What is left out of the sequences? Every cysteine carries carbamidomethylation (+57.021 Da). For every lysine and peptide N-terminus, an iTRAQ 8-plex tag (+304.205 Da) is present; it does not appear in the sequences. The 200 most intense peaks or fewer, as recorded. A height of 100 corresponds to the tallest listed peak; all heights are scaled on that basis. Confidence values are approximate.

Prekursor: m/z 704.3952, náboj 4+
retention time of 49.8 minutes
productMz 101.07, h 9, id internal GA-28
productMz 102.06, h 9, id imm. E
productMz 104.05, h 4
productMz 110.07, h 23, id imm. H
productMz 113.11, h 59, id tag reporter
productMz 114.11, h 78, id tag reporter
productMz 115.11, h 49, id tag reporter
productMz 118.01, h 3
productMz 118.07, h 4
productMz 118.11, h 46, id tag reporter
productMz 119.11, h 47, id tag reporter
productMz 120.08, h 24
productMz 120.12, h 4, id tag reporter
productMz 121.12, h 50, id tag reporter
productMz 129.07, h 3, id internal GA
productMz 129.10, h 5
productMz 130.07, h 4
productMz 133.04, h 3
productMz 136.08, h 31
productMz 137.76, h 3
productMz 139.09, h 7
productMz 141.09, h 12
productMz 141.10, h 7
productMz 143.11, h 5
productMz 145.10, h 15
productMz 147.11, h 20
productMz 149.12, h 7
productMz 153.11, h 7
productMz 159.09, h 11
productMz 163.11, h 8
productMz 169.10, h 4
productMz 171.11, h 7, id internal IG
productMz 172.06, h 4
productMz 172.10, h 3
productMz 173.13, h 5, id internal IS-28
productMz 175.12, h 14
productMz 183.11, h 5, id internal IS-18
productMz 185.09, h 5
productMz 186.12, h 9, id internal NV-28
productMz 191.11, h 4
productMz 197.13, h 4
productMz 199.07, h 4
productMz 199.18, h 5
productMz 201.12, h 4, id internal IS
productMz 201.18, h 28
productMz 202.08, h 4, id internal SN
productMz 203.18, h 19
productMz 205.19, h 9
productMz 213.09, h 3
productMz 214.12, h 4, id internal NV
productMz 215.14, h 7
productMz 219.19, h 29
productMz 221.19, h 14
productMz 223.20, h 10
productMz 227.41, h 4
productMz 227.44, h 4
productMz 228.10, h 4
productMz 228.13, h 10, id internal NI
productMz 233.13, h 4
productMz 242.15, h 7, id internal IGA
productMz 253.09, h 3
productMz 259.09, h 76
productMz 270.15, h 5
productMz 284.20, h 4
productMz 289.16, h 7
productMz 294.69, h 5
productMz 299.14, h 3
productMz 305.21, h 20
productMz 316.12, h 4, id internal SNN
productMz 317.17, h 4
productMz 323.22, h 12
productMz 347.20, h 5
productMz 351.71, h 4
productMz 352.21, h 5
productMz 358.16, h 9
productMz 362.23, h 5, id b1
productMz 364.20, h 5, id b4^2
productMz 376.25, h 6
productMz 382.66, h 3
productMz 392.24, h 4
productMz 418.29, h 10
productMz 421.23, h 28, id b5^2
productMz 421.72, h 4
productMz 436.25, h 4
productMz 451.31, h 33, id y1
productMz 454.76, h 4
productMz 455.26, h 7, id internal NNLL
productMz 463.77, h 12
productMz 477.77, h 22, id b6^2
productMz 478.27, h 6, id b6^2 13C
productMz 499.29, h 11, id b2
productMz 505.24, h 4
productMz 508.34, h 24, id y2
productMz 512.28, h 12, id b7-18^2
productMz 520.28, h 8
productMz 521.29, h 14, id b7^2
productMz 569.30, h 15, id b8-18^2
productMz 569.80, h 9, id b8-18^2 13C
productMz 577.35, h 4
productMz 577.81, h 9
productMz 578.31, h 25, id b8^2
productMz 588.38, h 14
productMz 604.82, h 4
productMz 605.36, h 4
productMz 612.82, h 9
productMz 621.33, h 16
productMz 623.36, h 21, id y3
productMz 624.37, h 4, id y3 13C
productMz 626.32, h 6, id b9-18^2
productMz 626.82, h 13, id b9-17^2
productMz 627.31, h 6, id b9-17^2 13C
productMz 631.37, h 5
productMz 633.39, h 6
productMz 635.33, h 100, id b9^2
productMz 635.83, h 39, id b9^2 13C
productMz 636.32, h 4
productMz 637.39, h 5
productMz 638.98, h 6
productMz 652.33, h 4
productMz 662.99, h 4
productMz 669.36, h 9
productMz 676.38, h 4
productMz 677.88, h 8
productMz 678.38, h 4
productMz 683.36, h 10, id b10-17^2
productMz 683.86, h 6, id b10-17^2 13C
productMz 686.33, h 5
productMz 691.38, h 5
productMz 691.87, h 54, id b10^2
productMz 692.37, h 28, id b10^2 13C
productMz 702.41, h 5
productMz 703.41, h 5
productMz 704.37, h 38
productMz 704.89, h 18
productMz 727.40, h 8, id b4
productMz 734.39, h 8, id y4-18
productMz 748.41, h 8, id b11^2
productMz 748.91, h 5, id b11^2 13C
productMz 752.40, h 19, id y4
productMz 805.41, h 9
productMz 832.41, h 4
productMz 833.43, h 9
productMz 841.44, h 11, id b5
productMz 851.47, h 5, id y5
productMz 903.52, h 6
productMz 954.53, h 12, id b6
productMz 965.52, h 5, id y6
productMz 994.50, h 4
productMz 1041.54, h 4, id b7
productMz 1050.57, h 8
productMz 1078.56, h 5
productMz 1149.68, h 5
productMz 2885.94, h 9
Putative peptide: GHLDNISNNLLIGAINVEN[Deamidated]GK (very high, 99%)
Modifications: deamidation on N19
Monoisotopic mass: 2813.5497 Da
Error: +0.7 ppm
Backbone bonds with an ion: 16 of 20
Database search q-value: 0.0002
Order taken from the database: L3-D4, I12-I15

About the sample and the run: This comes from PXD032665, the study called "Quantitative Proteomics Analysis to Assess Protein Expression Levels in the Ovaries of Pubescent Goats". Species of origin: Capra hircus. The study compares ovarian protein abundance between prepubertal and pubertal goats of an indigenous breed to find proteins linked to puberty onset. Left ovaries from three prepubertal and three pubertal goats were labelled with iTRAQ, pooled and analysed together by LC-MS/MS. Recorded for this sample: strain: Anhui white goat; material: ovary; itraq mix: prepubertal and pubertal ovaries. Proteins were cut into peptides with trypsin. Acquisition instrument: Q Exactive HF.